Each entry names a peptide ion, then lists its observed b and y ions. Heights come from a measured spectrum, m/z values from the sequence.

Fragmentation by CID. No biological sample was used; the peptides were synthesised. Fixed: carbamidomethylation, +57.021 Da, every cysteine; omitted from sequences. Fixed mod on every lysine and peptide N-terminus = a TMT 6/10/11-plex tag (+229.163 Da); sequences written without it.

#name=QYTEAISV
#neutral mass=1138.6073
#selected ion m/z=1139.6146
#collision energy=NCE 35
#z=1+
358.23  10 b_1
521.29  16 b_2
622.34  14 b_3
751.38  49 b_4
822.42  95 b_5
935.50  100 b_6
1022.54  19 b_7

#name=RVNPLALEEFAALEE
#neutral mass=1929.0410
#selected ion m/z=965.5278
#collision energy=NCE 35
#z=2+
386.27  1 b_1
485.34  1 b_2
497.32  3 b_7(2+)
532.26  1 y_5
561.85  11 b_8(2+)
599.38  6 b_3
626.37  23 b_9(2+)
679.33  1 y_6
699.90  22 b_10(2+)
735.42  75 b_11(2+)
770.94  100 b_12(2+)
808.37  1 y_7
809.52  7 b_5
827.48  37 b_13(2+)
880.56  13 b_6
892.00  67 b_14(2+)
993.64  9 b_7
1122.68  10 b_8
1251.73  11 b_9
1398.79  5 b_10
1469.83  6 b_11
1540.87  8 b_12
1653.95  3 b_13

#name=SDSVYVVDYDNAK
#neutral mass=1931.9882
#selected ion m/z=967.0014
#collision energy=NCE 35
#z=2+
317.20  4 b_1
376.28  17 y_1
432.23  47 b_2
447.31  11 y_2
519.26  26 b_3
561.36  73 y_3
618.33  37 b_4
658.34  1 y_9(2+)
676.38  13 y_4
781.39  64 b_5
839.45  100 y_5
880.46  68 b_6
954.47  20 y_6
979.53  31 b_7
1053.54  54 y_7
1094.56  94 b_8
1152.61  35 y_8
1257.62  8 b_9
1315.67  44 y_9
1372.65  52 b_10
1414.74  7 y_10
1486.69  6 b_11
1501.77  36 y_11
1557.73  8 b_12
1616.80  4 y_12

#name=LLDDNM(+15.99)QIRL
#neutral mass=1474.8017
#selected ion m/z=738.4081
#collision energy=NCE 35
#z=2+
343.25  14 b_1
571.37  86 b_3
672.86  71 b_9(2+)
686.39  100 b_4
790.42  57 y_6
905.45  43 y_7
1133.56  14 y_9

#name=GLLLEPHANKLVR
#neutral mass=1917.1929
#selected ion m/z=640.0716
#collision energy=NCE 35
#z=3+
287.19  2 b_1
372.77  2 y_4(2+)
400.28  4 b_2
429.79  3 y_5(2+)
465.31  2 y_6(2+)
495.30  3 b_7(2+)
513.36  9 b_3
530.82  2 b_8(2+)
533.84  4 y_7(2+)
582.36  100 y_8(2+)
587.84  6 b_9(2+)
626.44  10 b_4
646.89  1 y_9(2+)
703.43  5 y_10(2+)
744.53  1 y_4
755.49  44 b_5
759.97  7 y_11(2+)
766.47  4 b_10(2+)
816.51  2 y_12(2+)
823.01  6 b_11(2+)
852.54  1 b_6
858.57  5 y_5
872.55  21 b_12(2+)
929.61  3 y_6
989.60  2 b_7
1163.72  3 y_8

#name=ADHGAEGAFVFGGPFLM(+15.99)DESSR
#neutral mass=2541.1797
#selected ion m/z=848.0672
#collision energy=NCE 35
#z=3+
262.15  1 y_2
277.15  2 b_3(2+)
305.66  4 b_4(2+)
341.18  2 b_5(2+)
349.18  2 y_3
405.70  6 b_6(2+)
416.23  4 b_2
434.21  25 b_7(2+)
469.73  59 b_8(2+)
478.23  4 y_4
543.26  100 b_9(2+)
549.25  30 y_9(2+)
553.29  4 b_3
577.76  18 y_10(2+)
592.80  81 b_10(2+)
593.25  59 y_5
606.27  7 y_11(2+)
610.31  2 b_4
666.33  61 b_11(2+)
679.81  28 y_12(2+)
681.35  8 b_5
694.84  56 b_12(2+)
723.35  69 b_13(2+)
729.34  9 y_13(2+)
740.29  14 y_6
771.88  4 b_14(2+)
802.87  5 y_14(2+)
810.39  6 b_6
838.39  4 y_15(2+)
853.37  3 y_7
867.42  2 b_7
901.96  14 b_16(2+)
931.42  1 y_17(2+)
938.45  8 b_8
975.47  9 b_17(2+)
995.45  2 y_19(2+)
1000.44  4 y_8
1032.99  5 b_18(2+)
1063.98  2 y_20(2+)
1085.52  6 b_9
1097.49  38 y_9
1141.03  4 b_20(2+)
1154.51  28 y_10
1184.59  20 b_10
1211.54  46 y_11
1331.66  4 b_11
1358.60  31 y_12
1388.68  5 b_12
1445.70  8 b_13
1457.67  7 y_13
1604.74  2 y_14

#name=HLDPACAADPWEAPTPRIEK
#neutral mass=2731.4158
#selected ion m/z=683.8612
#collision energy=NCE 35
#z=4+
298.17  2 b_3(2+)
346.70  1 b_4(2+)
367.23  1 b_1
376.28  5 y_1
382.22  4 b_5(2+)
462.23  13 b_6(2+)
480.31  3 b_2
485.94  1 y_10(3+)
497.75  21 b_7(2+)
505.32  1 y_2
518.29  63 y_11(3+)
533.27  26 b_8(2+)
535.33  16 y_7(2+)
556.64  12 y_12(3+)
570.85  16 y_8(2+)
580.32  2 y_13(3+)
590.78  78 b_9(2+)
595.34  11 b_3
603.99  5 y_14(3+)
618.40  4 y_3
635.37  14 y_9(2+)
639.31  7 b_10(2+)
657.34  28 y_15(3+)
692.39  2 b_4
705.68  2 b_17(3+)
713.37  9 y_17(3+)
728.41  9 y_10(2+)
732.35  5 b_11(2+)
743.38  1 b_18(3+)
751.71  2 y_18(3+)
763.43  7 b_5
774.50  2 y_4
776.94  100 y_11(2+)
786.39  3 b_19(3+)
789.41  2 y_19(3+)
796.87  11 b_12(2+)
832.39  10 b_13(2+)
834.45  21 y_12(2+)
869.97  24 y_13(2+)
871.56  4 y_5
880.92  2 b_14(2+)
905.49  9 y_14(2+)
923.46  2 b_6
985.50  9 y_15(2+)
994.50  1 b_7
1065.53  3 b_8
1069.66  1 y_7
1180.56  11 b_9

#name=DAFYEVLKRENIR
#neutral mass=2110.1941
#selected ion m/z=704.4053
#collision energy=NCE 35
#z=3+
288.20  5 y_2
345.20  53 b_1
402.25  13 y_3
416.23  8 b_2
522.83  5 y_6(2+)
531.29  13 y_4
563.30  18 b_3
579.37  5 y_7(2+)
628.90  92 y_8(2+)
687.39  24 y_5
693.42  100 y_9(2+)
712.91  16 b_8(2+)
726.37  18 b_4
774.96  13 y_10(2+)
790.96  13 b_9(2+)
848.49  11 y_11(2+)
855.41  89 b_5
884.01  82 y_12(2+)
912.51  45 b_11(2+)
954.48  18 b_6
969.05  71 b_12(2+)
1067.56  5 b_7

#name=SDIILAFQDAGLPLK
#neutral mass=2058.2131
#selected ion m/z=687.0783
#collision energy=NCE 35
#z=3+
293.71  5 y_3(2+)
376.28  4 y_1
489.36  2 y_2
545.31  2 b_3
586.41  100 y_3
658.40  7 b_4
699.50  3 y_4
756.52  7 y_5
757.96  3 y_12(2+)
771.48  8 b_5
827.56  1 y_6
842.52  24 b_6
942.58  2 y_7
989.59  11 b_7
1117.65  1 b_8
1360.73  2 b_11
1473.82  2 b_12

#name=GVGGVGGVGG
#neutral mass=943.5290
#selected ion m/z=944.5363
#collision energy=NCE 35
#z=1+
287.19  3 b_1
386.26  12 b_2
443.28  13 b_3
500.30  24 b_4
502.26  1 y_7
559.28  2 y_8
599.37  34 b_5
656.39  25 b_6
658.35  3 y_9
713.41  55 b_7
812.48  100 b_8
869.50  36 b_9

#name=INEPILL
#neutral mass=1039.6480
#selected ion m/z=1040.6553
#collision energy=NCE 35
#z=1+
343.25  7 b_1
455.32  4 y_4
457.30  16 b_2
586.34  73 b_3
683.39  13 b_4
698.41  1 y_6
796.48  61 b_5
909.56  100 b_6

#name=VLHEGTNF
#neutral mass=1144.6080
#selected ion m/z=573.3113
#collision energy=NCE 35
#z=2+
280.13  11 y_2
329.24  11 b_1
354.72  26 b_4(2+)
381.18  3 y_3
383.23  30 b_5(2+)
433.75  28 b_6(2+)
438.20  4 y_4
442.32  38 b_2
490.77  100 b_7(2+)
567.24  1 y_5
579.38  56 b_3
704.30  8 y_6
708.42  44 b_4
765.45  18 b_5
817.38  3 y_7
866.49  17 b_6

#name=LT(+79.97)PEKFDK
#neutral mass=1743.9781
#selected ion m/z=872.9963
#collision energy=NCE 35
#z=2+
343.25  3 b_1
376.28  25 y_1
491.30  4 y_2
498.32  2 y_4(2+)
524.27  15 b_2
554.31  1 b_5(2+)
611.37  11 y_6(2+)
627.85  1 b_6(2+)
638.37  7 y_3
685.36  69 b_7(2+)
701.87  2 y_7(2+)
750.36  9 b_4
995.63  10 y_4
1107.62  3 b_5
1221.72  100 y_6
1254.69  2 b_6
1369.72  24 b_7

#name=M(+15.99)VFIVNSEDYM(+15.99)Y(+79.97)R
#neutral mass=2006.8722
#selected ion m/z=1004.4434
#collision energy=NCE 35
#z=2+
377.21  2 b_1
476.27  2 b_2
623.34  2 b_3
728.25  8 y_4
736.43  2 b_4
835.49  3 b_5
843.27  2 y_5
949.54  3 b_6
972.32  100 y_6
1059.35  2 y_7
1165.61  2 b_8
1173.39  3 y_8
1272.46  3 y_9
1280.64  6 b_9
1385.54  2 y_10
1532.61  2 y_11
1631.68  1 y_12